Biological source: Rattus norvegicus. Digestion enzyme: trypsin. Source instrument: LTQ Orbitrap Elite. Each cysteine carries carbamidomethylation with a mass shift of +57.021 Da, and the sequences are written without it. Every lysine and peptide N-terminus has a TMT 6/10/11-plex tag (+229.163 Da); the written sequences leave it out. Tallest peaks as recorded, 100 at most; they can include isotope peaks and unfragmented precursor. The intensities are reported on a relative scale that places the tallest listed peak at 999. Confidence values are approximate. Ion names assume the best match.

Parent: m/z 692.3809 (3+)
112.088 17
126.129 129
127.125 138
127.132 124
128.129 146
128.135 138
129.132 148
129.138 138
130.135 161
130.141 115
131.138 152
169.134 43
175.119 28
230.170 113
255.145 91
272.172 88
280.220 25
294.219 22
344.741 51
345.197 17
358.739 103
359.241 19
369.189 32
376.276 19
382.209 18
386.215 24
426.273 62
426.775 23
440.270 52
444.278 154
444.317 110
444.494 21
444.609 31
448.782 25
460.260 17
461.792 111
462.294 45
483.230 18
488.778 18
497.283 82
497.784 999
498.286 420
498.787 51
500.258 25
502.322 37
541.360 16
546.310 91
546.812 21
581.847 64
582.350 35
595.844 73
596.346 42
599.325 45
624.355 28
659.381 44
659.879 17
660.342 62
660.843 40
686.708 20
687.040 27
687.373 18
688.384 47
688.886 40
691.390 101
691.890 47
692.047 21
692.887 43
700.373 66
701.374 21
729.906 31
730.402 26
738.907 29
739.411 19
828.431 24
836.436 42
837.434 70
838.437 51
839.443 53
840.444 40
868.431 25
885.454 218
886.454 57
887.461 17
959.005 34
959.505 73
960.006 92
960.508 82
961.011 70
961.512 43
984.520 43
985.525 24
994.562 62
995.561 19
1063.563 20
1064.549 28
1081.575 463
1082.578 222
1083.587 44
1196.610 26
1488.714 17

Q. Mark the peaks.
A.
- 175.119: y1
- 272.172: y2
- 386.215: y3
- 500.258: y4
- 599.325: y5
- 700.373: y6
- 828.431: y7
- 885.454: y8
- 984.520: y9
- 1081.575: y10
- 1196.610: y11
- 1488.714: y13
- 294.219: b1²⁺
- 358.739: b2²⁺
- 440.270: b3²⁺
- 994.562: b4
- 497.784: b4²⁺
- 546.310: b5²⁺
- 595.844: b6²⁺
- 624.355: b7²⁺
- 688.384: b8²⁺
- 738.907: b9²⁺
- 255.145: y2-NH3
- 369.189: y3-NH3
- 483.230: y4-NH3
- 868.431: y8-NH3
- 1063.563: y10-H2O
- 1064.549: y10-NH3
- 488.778: b4-H2O²⁺
- 729.906: b9-H2O²⁺
- 686.708: prec-NH3³⁺
- 382.209: int. PVGQ
- 112.088: imm. R-NH3
- 230.170: cleaved tag
- 126.129: reporter
- 127.125: reporter
- 127.132: reporter
- 128.129: reporter
- 128.135: reporter
- 129.132: reporter
- 129.138: reporter
- 130.135: reporter
- 130.141: reporter
- 131.138: reporter
- 359.241: b2²⁺ isotope
- 498.286: b4²⁺ isotope
- 498.787: b4²⁺ 2nd isotope
- 546.812: b5²⁺ isotope
- 596.346: b6²⁺ isotope
- 687.040: prec-NH3³⁺ isotope
- 687.373: prec-NH3³⁺ 2nd isotope
- 688.886: b8²⁺ isotope
- 701.374: y6 isotope
- 730.402: b9-H2O²⁺ isotope
- 739.411: b9²⁺ isotope
- 886.454: y8 isotope
- 887.461: y8 2nd isotope
- 985.525: y9 isotope
- 995.561: b4 isotope
- 1082.578: y10 isotope
- 1083.587: y10 2nd isotope

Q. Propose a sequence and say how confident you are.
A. KEYDPVGQTVNNPR
Confidence: almost certain, 99%

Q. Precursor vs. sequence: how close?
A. The error is -0.2 ppm, given a calculated m/z of 692.3810.

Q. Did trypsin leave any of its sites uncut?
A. No cut occurred after K1, so the count is 1.

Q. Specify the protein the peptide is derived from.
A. Exportin-2 (Cse1l, A0ABK0L107), residues 912 to 925.